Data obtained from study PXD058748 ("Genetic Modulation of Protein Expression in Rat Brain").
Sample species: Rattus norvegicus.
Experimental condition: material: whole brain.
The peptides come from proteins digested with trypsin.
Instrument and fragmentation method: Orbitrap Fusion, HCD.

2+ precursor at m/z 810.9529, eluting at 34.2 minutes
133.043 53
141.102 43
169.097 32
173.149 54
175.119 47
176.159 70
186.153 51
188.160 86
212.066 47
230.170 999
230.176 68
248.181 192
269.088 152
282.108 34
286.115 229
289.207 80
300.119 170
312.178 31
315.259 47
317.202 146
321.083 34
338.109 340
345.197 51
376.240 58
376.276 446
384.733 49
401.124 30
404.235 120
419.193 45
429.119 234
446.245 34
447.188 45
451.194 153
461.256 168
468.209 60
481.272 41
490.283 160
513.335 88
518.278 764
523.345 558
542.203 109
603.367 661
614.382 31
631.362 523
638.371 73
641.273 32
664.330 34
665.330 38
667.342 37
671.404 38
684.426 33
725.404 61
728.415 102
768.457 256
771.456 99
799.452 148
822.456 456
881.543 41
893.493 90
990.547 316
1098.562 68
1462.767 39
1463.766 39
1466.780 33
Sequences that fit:
1) (+229.16)-SSGGLPAPSDFK(+229.16)	99%
PTMs: a TMT 6/10/11-plex tag on the N-terminus and a TMT 6/10/11-plex tag on K12 | Monoisotopic mass: 1619.8925 Da | Mass error: -0.8 ppm | Backbone bonds with an ion: 11 of 11 | Protein match: dipeptidyl-peptidase IV (Dpp8, A6J5D8) | Residues: 488-499 | Protein's organism: Rattus norvegicus
What each peak is: int PA-CO = 141.10; int PA = 169.10; intact tag = 230.17; int PSD-H2O = 282.11; a1+ = 289.21; int PSD = 300.12; b1+ = 317.20; a2+ = 376.24; y1+ = 376.28; b2+ = 404.24; int PSDF = 447.19; b3+ = 461.26; int PAPSD = 468.21; a4+ = 490.28; b4+ = 518.28; y2+ = 523.35; a5+ = 603.37; b5+ = 631.36; y3+ = 638.37; y4+ = 725.40; b6+ = 728.42; a7+ = 771.46; b7+ = 799.45; y5+ = 822.46; y6+ = 893.49; y7+ = 990.55; b10+ = 1098.56